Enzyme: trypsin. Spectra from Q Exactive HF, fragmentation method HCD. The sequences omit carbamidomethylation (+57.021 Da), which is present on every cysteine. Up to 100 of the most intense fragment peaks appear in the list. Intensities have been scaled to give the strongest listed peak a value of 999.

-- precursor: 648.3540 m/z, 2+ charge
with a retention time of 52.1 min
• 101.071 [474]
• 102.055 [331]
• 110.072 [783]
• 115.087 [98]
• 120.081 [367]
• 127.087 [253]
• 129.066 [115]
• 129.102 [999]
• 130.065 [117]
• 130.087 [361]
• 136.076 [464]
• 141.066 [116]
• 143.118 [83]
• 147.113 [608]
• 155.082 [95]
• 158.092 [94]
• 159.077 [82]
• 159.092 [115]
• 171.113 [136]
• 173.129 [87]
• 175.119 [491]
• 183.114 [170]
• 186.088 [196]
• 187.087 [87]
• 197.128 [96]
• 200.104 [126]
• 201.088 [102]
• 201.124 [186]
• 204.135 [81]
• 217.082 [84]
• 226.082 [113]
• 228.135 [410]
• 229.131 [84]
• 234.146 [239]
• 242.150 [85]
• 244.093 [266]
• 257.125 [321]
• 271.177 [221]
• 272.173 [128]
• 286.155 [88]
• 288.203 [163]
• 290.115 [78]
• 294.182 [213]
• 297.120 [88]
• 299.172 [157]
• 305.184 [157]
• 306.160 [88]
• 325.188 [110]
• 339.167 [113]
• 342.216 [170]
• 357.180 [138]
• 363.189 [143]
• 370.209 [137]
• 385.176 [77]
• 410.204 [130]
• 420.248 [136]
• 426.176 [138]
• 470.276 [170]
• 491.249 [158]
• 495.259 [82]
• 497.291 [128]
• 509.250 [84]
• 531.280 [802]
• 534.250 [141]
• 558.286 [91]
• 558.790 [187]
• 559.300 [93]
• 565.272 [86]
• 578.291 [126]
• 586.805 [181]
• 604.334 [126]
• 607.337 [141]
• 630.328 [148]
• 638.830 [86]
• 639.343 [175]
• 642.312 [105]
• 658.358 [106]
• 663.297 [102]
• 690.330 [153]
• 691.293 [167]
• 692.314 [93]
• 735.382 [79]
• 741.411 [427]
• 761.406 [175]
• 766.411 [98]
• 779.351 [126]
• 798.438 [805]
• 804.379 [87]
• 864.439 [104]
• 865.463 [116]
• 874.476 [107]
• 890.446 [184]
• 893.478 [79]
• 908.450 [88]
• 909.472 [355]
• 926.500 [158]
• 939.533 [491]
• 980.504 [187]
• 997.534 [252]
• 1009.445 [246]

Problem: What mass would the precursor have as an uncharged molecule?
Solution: 1294.693 Da. Working: subtract the proton mass 1.00728 from the m/z, then multiply by 2.

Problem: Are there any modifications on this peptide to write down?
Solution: No, none.

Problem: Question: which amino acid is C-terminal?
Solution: K (lysine).

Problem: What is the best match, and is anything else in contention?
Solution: LGGAAQGPLPEASK - confident

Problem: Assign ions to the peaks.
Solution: imm. Q at 101.071, imm. E at 102.055, y1-H2O at 129.102, y1-NH3 at 130.087, a2 at 143.118, y1 at 147.113, b2 at 171.113, internal-GGA at 186.088, internal-GAA at 200.104, b3 at 228.135, y2 at 234.146, internal-AQG at 257.125, a4 at 271.177, b4 at 299.172, y3 at 305.184, a5 at 342.216, b5 at 370.209, y5 at 531.280, parent-H2O++ at 639.343, y7 at 741.411, y8 at 798.438, y9-NH3 at 909.472, y9 at 926.500, y10-NH3 at 980.504, y10 at 997.534

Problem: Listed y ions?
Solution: y1, y2, y3, y5, y7, y8, y9 and y10.

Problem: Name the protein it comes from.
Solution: Histone-lysine N-methyltransferase, H3 lysine-79 specific (DOT1L, Q8TEK3), residues 1012 to 1025.

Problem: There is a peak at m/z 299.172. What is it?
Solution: The peak at m/z 299.172 is the ion b4, which here means the first 4 residues (LGGA), charge 1+.